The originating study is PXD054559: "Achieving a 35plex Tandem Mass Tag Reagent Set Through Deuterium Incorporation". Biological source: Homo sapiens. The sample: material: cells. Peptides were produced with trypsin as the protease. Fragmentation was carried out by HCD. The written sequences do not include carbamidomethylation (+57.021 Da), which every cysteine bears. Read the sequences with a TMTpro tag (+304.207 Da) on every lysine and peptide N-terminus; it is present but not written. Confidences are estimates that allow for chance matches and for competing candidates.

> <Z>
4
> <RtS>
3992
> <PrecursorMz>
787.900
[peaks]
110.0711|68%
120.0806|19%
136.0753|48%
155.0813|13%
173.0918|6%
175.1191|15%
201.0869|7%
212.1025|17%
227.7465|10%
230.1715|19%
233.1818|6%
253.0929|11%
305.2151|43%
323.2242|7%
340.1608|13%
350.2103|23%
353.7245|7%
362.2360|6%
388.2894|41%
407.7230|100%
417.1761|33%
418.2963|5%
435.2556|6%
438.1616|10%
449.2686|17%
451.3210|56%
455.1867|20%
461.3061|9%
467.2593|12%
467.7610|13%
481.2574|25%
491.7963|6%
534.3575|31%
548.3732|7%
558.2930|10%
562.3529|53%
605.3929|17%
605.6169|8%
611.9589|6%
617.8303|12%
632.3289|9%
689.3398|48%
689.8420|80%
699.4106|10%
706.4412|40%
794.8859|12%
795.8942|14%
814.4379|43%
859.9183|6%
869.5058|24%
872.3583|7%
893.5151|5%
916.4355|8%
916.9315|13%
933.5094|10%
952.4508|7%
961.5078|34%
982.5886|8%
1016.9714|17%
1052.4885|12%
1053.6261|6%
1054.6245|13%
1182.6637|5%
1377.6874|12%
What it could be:
* GSIHDFPGFDPNQDAEALYTAM[Oxidation]K (prob. 0.90)
Intensity explained: 80% | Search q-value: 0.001 | Source protein: Annexin A6 (ANXA6, P08133) | Location: 12-34 | Organism: Homo sapiens | Neutral mass: 3147.571 Da
Fragment ions:
  407.7230 b5^2
  689.8420 b10^2 iso1
  110.0711 imm. H
  451.3210 y1
  562.3529 b3
  689.3398 b10^2
  136.0753 imm. Y
  305.2151 intact tag
  814.4379 b5
  706.4412 y4-CH4SO
  961.5078 b6
  417.1761 DFPG internal
  534.3575 a3
  481.2574 b6^2
  869.5058 y5-CH4SO
  350.2103 b4^2
  455.1867 DPNQ internal
  120.0806 imm. F
  212.1025 PN internal
  449.2686 b2
  605.3929 y3-CH4SO
  340.1608 PNQ internal
  155.0813 PG internal
  467.7610 y5^2 iso1
  916.9315 b14^2 iso1
  1377.6874 b10
  794.8859 b12^2
  467.2593 y5^2
  253.0929 HD internal
  699.4106 b4
  558.2930 b8^2
  933.5094 y5
  916.4355 b14^2
  982.5886 y6-CH4SO
  201.0869 AE internal
  362.2360 b1
  435.2556 y5-CH4SO^2
  173.0918 TA internal
  1053.6261 y7-CH4SO
  1182.6637 y8-CH4SO